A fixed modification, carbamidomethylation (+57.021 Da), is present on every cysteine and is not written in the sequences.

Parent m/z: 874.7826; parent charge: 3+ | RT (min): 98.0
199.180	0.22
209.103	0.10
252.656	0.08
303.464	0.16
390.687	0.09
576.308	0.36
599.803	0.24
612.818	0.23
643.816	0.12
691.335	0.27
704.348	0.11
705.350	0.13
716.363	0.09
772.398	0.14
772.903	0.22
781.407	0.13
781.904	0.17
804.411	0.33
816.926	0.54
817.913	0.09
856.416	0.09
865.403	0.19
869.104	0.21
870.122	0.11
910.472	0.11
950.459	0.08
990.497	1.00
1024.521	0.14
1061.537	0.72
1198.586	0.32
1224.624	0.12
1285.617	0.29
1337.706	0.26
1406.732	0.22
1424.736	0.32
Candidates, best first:
1. LLGGGREEINNALSHAWIDNSSLR (fairly high)
Mods: none | Formula: C112H180N36O37 | Calculated monoisotopic mass: 2621.3310 Da | Precursor error: -1.9 ppm | Intensity explained: 80% | Backbone bonds with an ion: 8 of 23 | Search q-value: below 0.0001 | Protein: 2-methylcitrate dehydratase (prpD, A0ABM5LYS3) | Position in protein: 184-207 | Organism: Bacillus atrophaeus | Precursor neutral mass: 2621.326 Da
Explained peaks:
576.308	y5
691.335	y6
804.411	y7
990.497	y8
1061.537	y9
1198.586	y10
599.803	y10^2
1285.617	y11
1224.624	b12
612.818	b12^2
1337.706	b13
1424.736	b14
781.407	b15^2
816.926	b16^2
1406.732	b14-H2O
772.398	b15-H2O^2
772.903	b15-NH3^2
199.180	a2
869.104	prec-NH3^3
209.103	int(HA)
781.904	b15^2 M+1

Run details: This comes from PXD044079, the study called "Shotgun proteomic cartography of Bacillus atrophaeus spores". Species sampled: Bacillus atrophaeus ATCC 9372. Sample details: strain: ATCC 9372; material: spores; extract: SDS-PAGE single band, trypsin digest. Digestion protease: trypsin. MS used: Q Exactive HF.